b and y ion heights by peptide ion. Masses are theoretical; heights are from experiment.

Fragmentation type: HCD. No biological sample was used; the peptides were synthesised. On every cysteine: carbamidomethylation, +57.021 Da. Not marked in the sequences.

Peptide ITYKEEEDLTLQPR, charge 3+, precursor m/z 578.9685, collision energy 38
175.119   17 <y1>
215.139   22 <b2>
272.172   53 <y2>
400.230   40 <y3>
504.730   1 <b8++>
506.297   2 <b4>
513.314   76 <y4>
614.362   100 <y5>
635.340   7 <b5>
679.352   8 <y11++>
727.446   29 <y6>
764.383   7 <b6>
842.473   19 <y7>
893.425   3 <b7>
971.516   11 <y8>
1008.452   21 <b8>
1100.558   17 <y9>
1229.601   22 <y10>

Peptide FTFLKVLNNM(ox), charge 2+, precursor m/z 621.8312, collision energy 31
166.053   67 <y1>
249.123   100 <b2>
280.096   60 <y2>
394.139   42 <y3>
396.192   26 <b3>
482.287   5 <b8++>
497.773   4 <y8++>
507.223   19 <y4>
509.276   19 <b4>
606.292   14 <y5>
637.371   13 <b5>
734.387   60 <y6>
736.439   36 <b6>
847.471   45 <y7>
849.523   27 <b7>
963.566   18 <b8>
994.539   86 <y8>
1077.609   9 <b9>
1095.587   15 <y9>

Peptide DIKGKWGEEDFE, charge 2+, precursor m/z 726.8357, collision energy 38
148.060   100 <y1>
229.118   16 <b2>
295.129   91 <y2>
357.213   6 <b3>
393.219   2 <b7++>
410.156   3 <y3>
414.235   23 <b4>
522.261   17 <b9++>
542.330   15 <b5>
579.775   12 <b10++>
612.780   4 <y10++>
728.409   11 <b6>
785.430   4 <b7>
911.342   7 <y7>
914.473   6 <b8>
1039.437   5 <y8>
1043.516   9 <b9>
1096.458   13 <y9>
1158.543   10 <b10>
1224.553   9 <y10>

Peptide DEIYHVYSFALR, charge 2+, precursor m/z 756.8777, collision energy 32
175.119   19 <y1>
245.077   77 <b2>
288.203   4 <y2>
358.161   41 <b3>
359.240   4 <y3>
496.769   64 <y8++>
506.309   7 <y4>
521.224   5 <b4>
578.301   28 <y9++>
593.341   21 <y5>
634.843   10 <y10++>
658.283   30 <b5>
699.364   5 <y11++>
756.404   100 <y6>
855.472   76 <y7>
920.415   2 <b7>
992.531   55 <y8>
1007.447   1 <b8>
1155.595   25 <y9>
1225.552   2 <b10>
1268.679   2 <y10>

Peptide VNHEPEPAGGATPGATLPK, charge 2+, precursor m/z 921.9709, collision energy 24
244.166   21 <y2>
351.178   19 <b3>
357.250   2 <y3>
458.297   3 <y4>
480.220   93 <b4>
569.317   2 <y13++>
577.273   1 <b5>
682.364   4 <y15++>
683.409   15 <y7>
706.315   15 <b6>
743.850   3 <b16++>
746.886   4 <y16++>
784.456   4 <y8>
800.392   4 <b17++>
815.415   43 <y17++>
848.918   1 <b18++>
855.493   1 <y9>
872.437   5 <y18++>
874.405   4 <b8>
912.515   2 <y10>
931.427   2 <b9>
969.536   8 <y11>
1040.573   2 <y12>
1059.485   3 <b11>
1137.626   23 <y13>
1160.533   10 <b12>
1363.722   100 <y15>
1385.644   1 <b15>
1486.692   1 <b16>
1492.764   8 <y16>
1599.776   12 <b17>

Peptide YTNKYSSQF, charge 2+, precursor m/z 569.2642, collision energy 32
166.086   100 <y1>
265.118   50 <b2>
294.145   11 <y2>
379.161   8 <b3>
381.177   5 <y3>
422.695   3 <b7++>
507.256   30 <b4>
631.272   7 <y5>
670.320   29 <b5>
757.352   28 <b6>
759.367   14 <y6>
844.384   21 <b7>
873.410   59 <y7>
972.442   17 <b8>
974.458   34 <y8>

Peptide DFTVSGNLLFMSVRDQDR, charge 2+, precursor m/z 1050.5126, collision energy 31
175.119   45 <y1>
364.150   9 <b3>
418.204   45 <y3>
992.999   100 <y17++>

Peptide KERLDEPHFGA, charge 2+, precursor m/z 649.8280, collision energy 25
294.145   13 <y3>
414.246   2 <b3>
431.204   8 <y4>
503.259   83 <b8++>
521.259   3 <y9++>
528.257   37 <y5>
576.793   100 <b9++>
585.781   3 <y10++>
605.304   27 <b10++>
642.357   25 <b5>
657.299   10 <y6>
771.400   50 <b6>
868.452   3 <b7>
1005.511   23 <b8>

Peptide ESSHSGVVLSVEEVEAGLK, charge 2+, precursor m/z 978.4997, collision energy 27
147.113   7 <y1>
260.197   11 <y2>
317.218   15 <y3>
388.255   11 <y4>
441.173   36 <b4>
517.298   20 <y5>
528.205   35 <b5>
585.226   16 <b6>
616.366   11 <y6>
670.820   9 <b13++>
684.295   68 <b7>
745.409   17 <y7>
783.363   58 <b8>
784.876   10 <b15++>
826.946   60 <y16++>
870.462   32 <y17++>
874.452   30 <y8>
896.447   45 <b9>
913.978   18 <y18++>
973.520   21 <y9>
983.479   9 <b10>
1060.552   78 <y10>
1173.636   80 <y11>
1272.705   100 <y12>
1371.773   18 <y13>
1428.794   82 <y14>
1439.701   17 <b14>
1515.826   54 <y15>
1568.744   25 <b15>

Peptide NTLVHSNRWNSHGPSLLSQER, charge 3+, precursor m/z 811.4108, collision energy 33
175.119   38 <y1>
216.098   76 <b2>
329.182   60 <b3>
428.250   20 <b4>
465.256   4 <y8++>
519.252   18 <y4>
562.296   12 <y10++>
565.309   6 <b5>
611.807   6 <b10++>
632.336   18 <y5>
655.323   8 <b11++>
723.853   6 <b12++>
745.420   14 <y6>
752.364   24 <b13++>
832.452   8 <y7>
890.945   6 <y15++>
900.948   6 <b16++>
929.505   70 <y8>
934.462   54 <y16++>
986.527   100 <y9>
1002.991   100 <y17++>
1052.525   44 <y18++>
1108.565   6 <b9>
1109.067   16 <y19++>
1123.585   6 <y10>

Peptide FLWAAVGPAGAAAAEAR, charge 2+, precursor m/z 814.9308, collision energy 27
246.156   4 <y2>
261.160   4 <b2>
375.199   1 <y3>
442.733   2 <y10++>
446.236   2 <y4>
447.239   9 <b3>
471.244   2 <y11++>
517.273   2 <y5>
518.276   12 <b4>
556.296   1 <y13++>
588.310   3 <y6>
589.313   18 <b5>
659.347   2 <y7>
684.855   4 <y15++>
688.382   10 <b6>
716.369   6 <y8>
745.403   7 <b7>
787.406   1 <y9>
884.458   51 <y10>
941.480   100 <y11>
1040.548   35 <y12>
1041.552   7 <b11>
1111.585   22 <y13>
1112.589   5 <b12>
1182.623   13 <y14>
1183.626   3 <b13>
1368.702   3 <y15>

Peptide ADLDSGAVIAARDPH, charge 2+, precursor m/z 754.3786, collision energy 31
156.077   26 <y1>
187.071   8 <b2>
253.130   100 <y2>
300.155   6 <b3>
368.156   2 <y3>
415.182   9 <b4>
502.214   4 <b5>
503.775   2 <y10++>
524.258   8 <y4>
547.291   8 <y11++>
559.236   6 <b6>
595.295   17 <y5>
604.805   4 <y12++>
630.273   15 <b7>
661.347   8 <y13++>
666.332   42 <y6>
718.860   2 <y14++>
729.341   9 <b8>
779.416   49 <y7>
842.425   4 <b9>
878.484   29 <y8>
949.521   11 <y9>
1006.543   18 <y10>
1093.575   14 <y11>
1140.601   2 <b12>
1208.602   10 <y12>
1255.628   59 <b13>
1352.680   2 <b14>

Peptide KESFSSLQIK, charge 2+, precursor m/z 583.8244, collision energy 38
147.113   100 <y1>
258.145   44 <b2>
260.197   59 <y2>
345.177   9 <b3>
388.255   31 <y3>
390.200   9 <b7++>
501.340   16 <y4>
588.372   19 <y5>
666.309   34 <b6>
675.404   53 <y6>
779.393   41 <b7>
822.472   19 <y7>
907.452   34 <b8>
909.504   81 <y8>
1020.536   22 <b9>
1038.547   50 <y9>

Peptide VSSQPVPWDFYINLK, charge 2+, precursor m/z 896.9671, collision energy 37
147.113   18 <y1>
187.108   100 <b2>
260.197   18 <y2>
274.140   3 <b3>
374.240   53 <y3>
402.198   19 <b4>
487.324   43 <y4>
499.251   15 <b5>
598.320   20 <b6>
650.387   33 <y5>
797.456   35 <y6>
847.433   2 <y14++>
912.483   29 <y7>
1098.562   15 <y8>
1195.615   76 <y9>
1294.683   5 <y10>
1391.736   15 <y11>